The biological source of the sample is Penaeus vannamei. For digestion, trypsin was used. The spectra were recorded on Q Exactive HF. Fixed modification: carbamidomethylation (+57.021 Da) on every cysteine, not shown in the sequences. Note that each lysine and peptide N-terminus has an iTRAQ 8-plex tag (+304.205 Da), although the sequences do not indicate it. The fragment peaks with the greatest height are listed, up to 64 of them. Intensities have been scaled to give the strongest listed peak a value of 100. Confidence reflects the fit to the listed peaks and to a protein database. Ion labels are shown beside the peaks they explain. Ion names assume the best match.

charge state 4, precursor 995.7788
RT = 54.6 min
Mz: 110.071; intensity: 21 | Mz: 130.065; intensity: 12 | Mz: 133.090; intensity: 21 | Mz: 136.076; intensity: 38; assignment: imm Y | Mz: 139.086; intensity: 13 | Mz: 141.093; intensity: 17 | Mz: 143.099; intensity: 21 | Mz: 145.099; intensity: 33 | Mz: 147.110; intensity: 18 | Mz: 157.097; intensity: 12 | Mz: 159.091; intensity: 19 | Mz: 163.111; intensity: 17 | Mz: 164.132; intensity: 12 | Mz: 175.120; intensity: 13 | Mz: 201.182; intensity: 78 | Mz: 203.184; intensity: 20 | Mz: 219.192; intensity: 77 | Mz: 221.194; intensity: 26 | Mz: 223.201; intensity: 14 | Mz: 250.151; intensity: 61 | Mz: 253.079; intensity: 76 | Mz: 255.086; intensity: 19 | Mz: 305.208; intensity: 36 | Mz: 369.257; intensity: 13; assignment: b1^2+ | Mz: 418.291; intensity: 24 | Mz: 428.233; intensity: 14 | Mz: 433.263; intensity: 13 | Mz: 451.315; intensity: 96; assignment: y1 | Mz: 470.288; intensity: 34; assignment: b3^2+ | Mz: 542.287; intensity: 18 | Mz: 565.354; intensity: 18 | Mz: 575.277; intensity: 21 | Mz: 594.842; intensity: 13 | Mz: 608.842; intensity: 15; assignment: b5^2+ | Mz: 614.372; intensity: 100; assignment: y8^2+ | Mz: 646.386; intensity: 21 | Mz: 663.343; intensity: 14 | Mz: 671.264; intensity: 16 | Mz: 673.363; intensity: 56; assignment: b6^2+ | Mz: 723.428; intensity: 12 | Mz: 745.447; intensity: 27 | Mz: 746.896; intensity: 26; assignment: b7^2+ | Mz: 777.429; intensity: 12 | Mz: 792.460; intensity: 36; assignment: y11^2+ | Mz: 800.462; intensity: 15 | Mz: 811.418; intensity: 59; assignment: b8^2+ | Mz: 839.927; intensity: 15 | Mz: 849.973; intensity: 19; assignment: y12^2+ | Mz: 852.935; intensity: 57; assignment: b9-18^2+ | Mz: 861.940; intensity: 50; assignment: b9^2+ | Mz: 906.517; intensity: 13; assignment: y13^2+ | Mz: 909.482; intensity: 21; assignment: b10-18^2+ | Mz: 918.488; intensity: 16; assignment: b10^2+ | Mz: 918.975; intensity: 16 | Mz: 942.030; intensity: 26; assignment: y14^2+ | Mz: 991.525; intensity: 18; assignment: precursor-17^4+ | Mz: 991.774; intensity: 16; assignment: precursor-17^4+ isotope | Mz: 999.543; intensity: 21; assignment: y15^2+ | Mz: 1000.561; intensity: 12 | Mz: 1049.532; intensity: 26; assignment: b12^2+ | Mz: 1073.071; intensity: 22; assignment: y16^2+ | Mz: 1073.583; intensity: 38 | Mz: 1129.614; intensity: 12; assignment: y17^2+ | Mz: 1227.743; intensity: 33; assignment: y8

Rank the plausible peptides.
  KSDNYEFETLFDALDNIEPPTRPLDK (prob. 99%)

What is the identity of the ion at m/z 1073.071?
m/z 1073.071 corresponds to y16^2+, i.e. the last 16 residues (FDALDNIEPPTRPLDK), charge 2+.

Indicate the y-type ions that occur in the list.
y1, y8, y11, y12, y13, y14, y15, y16 and y17.

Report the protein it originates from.
Elongation factor 1-alpha (EF1a, G3EQI7), residues 35 to 60.